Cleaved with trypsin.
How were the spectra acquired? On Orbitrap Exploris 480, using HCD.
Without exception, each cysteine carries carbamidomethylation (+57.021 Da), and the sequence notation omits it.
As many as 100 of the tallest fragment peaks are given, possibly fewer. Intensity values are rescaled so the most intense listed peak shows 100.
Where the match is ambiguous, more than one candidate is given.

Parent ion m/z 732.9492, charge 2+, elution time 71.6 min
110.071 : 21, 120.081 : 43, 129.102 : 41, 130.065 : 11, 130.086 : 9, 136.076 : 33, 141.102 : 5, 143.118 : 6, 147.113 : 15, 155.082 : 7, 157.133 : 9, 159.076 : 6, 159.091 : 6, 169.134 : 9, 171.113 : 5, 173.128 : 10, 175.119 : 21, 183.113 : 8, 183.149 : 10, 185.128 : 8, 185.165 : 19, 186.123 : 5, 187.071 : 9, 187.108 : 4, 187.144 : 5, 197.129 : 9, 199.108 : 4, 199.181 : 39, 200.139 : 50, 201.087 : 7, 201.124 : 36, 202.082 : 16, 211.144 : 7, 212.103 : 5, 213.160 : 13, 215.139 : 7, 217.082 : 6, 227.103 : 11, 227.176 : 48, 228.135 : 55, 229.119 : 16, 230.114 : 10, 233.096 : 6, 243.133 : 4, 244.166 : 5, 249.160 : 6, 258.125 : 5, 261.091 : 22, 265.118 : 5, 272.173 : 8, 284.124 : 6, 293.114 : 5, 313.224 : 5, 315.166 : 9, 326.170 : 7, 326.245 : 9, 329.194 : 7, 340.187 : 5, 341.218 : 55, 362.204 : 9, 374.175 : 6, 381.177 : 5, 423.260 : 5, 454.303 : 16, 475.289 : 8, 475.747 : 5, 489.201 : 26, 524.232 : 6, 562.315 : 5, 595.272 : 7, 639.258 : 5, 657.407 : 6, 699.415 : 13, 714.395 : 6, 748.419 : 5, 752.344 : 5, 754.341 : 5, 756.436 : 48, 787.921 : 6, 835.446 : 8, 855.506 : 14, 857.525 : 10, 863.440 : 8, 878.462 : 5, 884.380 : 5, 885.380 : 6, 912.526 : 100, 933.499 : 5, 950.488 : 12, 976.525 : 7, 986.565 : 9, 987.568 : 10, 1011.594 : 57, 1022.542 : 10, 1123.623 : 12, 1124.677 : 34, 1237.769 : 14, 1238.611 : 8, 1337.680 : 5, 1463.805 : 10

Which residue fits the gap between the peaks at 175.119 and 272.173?
Subtraction gives 97.054, which matches the residue mass of proline (P) (97.053).

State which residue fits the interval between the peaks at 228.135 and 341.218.
The residue mass of leucine or isoleucine (L/I) is 113.084, which matches the gap of 113.083.

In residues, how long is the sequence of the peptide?
Length: 15 residues.

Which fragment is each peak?
y10+	912.526
y11+	1011.594
b2+	228.135
b3+	341.218
a2+	200.139
y8+	756.436
y12+	1124.677
y1+	175.119
b4+	454.303
int GGS	202.082
y9+	855.506
y13+	1237.769
y7+	699.415
int LLV	326.245
int GGSI	315.166
y2+	272.173
y3+	329.194
a3+	313.224

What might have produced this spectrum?
NILLVGVGGSILGPR
Chance of being right: 0.99

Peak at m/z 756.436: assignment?
m/z 756.436, ion y8+, the last 8 residues (GGSILGPR), charge 1+.

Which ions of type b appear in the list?
b2, b3 and b4.

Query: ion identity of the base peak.
At m/z 912.526 the ion is y10+, which denotes the last 10 residues (GVGGSILGPR), charge 1+.